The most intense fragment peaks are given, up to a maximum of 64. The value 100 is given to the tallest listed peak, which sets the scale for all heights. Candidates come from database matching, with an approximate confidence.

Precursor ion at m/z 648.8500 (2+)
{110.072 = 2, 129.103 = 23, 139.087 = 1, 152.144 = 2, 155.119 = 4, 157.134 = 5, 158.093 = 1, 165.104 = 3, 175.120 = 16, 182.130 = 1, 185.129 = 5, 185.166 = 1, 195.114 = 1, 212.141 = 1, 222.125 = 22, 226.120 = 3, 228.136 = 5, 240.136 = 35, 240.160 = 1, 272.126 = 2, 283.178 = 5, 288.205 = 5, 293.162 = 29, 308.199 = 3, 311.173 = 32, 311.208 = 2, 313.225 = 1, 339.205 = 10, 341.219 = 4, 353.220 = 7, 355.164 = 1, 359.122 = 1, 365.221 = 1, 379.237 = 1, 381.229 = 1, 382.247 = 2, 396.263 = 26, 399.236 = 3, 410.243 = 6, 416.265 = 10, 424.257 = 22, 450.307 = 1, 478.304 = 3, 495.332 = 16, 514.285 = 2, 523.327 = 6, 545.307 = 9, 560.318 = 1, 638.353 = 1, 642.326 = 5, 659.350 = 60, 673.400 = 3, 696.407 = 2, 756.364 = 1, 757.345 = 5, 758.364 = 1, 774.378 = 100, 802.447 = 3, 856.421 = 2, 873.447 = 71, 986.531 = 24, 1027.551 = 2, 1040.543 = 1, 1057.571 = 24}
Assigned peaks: y1 +R = 175.120; y2 +L = 288.205; y3 +Q = 416.265; y4 +E = 545.307; y5 +N = 659.350; y6 +D = 774.378; y7 +V = 873.447; y8 +L = 986.531; y9 +A = 1057.571; b2 +(pyro)-QK = 240.136; b3 +A = 311.173; b4 +L = 424.257; b5 +V = 523.327; b6 +D = 638.353; y1-NH3 = 158.093; y3-NH3 = 399.236; y5-NH3 = 642.326; y6-H2O = 756.364; y6-NH3 = 757.345; y7-NH3 = 856.421; y9-NH3 = 1040.543; b2-H2O = 222.125; b3-H2O = 293.162; a2 = 212.141; a3 = 283.178; a4 = 396.263; a5 = 495.332; AL-CO internal = 157.134; AL internal = 185.129; KAL internal = 313.225; DNE internal = 359.122
Sequences that fit: {"(pyro)-QKALVDNEQLR": 0.99}
Mods: cyclisation to pyroglutamate on the N-terminus | Intensity explained: 84% | Backbone bonds with an ion: 9 of 10 | Observed mass: 1295.685 Da

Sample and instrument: Organism(s): Homo sapiens. Digest: trypsin. The fragmentation method was HCD.